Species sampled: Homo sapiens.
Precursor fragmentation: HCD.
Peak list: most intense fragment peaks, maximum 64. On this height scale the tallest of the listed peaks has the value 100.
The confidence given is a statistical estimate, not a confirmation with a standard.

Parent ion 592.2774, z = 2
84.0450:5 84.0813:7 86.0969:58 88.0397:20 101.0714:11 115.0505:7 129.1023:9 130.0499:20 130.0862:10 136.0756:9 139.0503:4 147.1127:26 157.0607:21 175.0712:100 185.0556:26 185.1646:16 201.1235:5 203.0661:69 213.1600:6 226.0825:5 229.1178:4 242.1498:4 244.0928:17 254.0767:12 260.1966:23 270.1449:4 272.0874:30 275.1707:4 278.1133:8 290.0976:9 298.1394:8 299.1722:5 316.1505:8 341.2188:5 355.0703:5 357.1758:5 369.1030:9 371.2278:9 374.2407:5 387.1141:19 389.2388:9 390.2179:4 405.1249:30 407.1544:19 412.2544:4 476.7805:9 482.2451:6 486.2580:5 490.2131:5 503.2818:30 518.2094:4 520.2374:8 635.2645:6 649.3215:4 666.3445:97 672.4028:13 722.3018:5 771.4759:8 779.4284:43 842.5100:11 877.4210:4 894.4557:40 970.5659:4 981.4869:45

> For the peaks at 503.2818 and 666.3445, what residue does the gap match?
The peaks are 163.0627 apart, matching tyrosine (Y) with residue mass 163.0633.

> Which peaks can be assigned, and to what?
147.1127: y1+
260.1966: y2+
389.2388: y3+
503.2818: y4+
666.3445: y5+
779.4284: y6+
390.2179: y6++
894.4557: y7+
981.4869: y8+
203.0661: b2+
290.0976: b3+
405.1249: b4+
518.2094: b5+
129.1023: y1-H2O+
130.0862: y1-NH3+
371.2278: y3-H2O+
486.2580: y4-NH3+
649.3215: y5-NH3+
877.4210: y7-NH3+
482.2451: y8-H2O++
185.0556: b2-H2O+
272.0874: b3-H2O+
387.1141: b4-H2O+
88.0397: a1+
175.0712: a2+
490.2131: a5+
201.1235: internal DI-CO
226.0825: internal NE-H2O
229.1178: internal DI
244.0928: internal NE
278.1133: internal YN
298.1394: internal SDI-H2O
316.1505: internal SDI
357.1758: internal NEL
407.1544: internal YNE
520.2374: internal IYNE
84.0450: imm E-H2O
84.0813: imm K-NH3
86.0969: imm L/I
136.0756: imm Y

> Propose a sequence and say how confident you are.
DSSDIYNELK (confidence 99%)
Apparently also in the isolation window: VLQAVGQLVQK/2 at m/z 591.86, with b2+ 213.1600, y2+ 275.1707, b3+ 341.2188, y3+ 374.2407, b4+ 412.2544, y6+ 672.4028, y7+ 771.4759, y8+ 842.5100, y9+ 970.5659